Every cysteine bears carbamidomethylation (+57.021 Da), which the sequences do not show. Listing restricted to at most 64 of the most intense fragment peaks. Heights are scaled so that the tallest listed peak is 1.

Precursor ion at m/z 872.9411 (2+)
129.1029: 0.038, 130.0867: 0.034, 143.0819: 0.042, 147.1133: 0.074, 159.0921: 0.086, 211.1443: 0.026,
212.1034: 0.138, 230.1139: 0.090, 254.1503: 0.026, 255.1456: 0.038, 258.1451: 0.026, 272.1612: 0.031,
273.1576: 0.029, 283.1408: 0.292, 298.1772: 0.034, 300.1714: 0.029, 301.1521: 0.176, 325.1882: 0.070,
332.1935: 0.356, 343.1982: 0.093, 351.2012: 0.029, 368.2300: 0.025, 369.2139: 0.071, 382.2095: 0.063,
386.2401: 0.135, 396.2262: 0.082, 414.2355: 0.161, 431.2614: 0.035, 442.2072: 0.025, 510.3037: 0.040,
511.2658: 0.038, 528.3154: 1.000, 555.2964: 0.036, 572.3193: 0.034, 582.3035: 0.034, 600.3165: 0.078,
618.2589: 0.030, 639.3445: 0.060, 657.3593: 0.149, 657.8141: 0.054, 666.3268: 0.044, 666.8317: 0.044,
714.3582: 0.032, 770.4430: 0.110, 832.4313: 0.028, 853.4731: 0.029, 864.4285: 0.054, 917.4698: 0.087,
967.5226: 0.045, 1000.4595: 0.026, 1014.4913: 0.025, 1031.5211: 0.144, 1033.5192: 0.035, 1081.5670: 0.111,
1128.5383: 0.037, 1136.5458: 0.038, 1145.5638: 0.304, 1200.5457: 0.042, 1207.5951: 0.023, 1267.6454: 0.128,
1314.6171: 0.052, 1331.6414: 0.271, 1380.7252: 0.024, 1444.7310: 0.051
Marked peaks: [(147.1133, "y1 +K"), (332.1935, "y3 +GQ"), (431.2614, "y4 +V"), (528.3154, "y5 +P"), (657.3593, "y6 +E"), (770.4430, "y7 +L"), (917.4698, "y8 +M(+15.99)"), (1031.5211, "y9 +N"), (1145.5638, "y10 +N"), (1331.6414, "y11 +W"), (666.3268, "y11++"), (1444.7310, "y12 +L"), (143.0819, "b2 +AA"), (230.1139, "b3 +S"), (301.1521, "b4 +A"), (414.2355, "b5 +L"), (600.3165, "b6 +W"), (714.3582, "b7 +N"), (1314.6171, "b12"), (129.1029, "y1-H2O"), (130.0867, "y1-NH3"), (258.1451, "y2-NH3"), (639.3445, "y6-H2O"), (967.5226, "y9-CH4SO"), (1014.4913, "y9-NH3"), (1081.5670, "y10-CH4SO"), (1128.5383, "y10-NH3"), (1267.6454, "y11-CH4SO"), (657.8141, "y11-NH3++"), (1380.7252, "y12-CH4SO"), (212.1034, "b3-H2O"), (283.1408, "b4-H2O"), (396.2262, "b5-H2O"), (582.3035, "b6-H2O"), (1200.5457, "b11-NH3"), (273.1576, "a4"), (386.2401, "a5"), (572.3193, "a6"), (864.4285, "precursor-NH3++"), (254.1503, "int PVG"), (272.1612, "int SAL"), (300.1714, "int LW"), (343.1982, "int ASAL"), (382.2095, "int PVGQ"), (159.0921, "immonium W"), (666.8317, "y11++ iso1")]
Match: AASALWNNM(+15.99)LEPVGQK 99%
Monoisotopic mass: 1743.8614 Da
Cleavages seen: 13 of 15
Protein match: Phospholipase B1, membrane-associated (PLB1, Q6P1J6)
Position in protein: 664-679
Protein's organism: Homo sapiens
Neutral mass: 1743.868 Da

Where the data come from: organism=Homo sapiens. Proteolytic enzyme: trypsin. Fragmentation was carried out by HCD.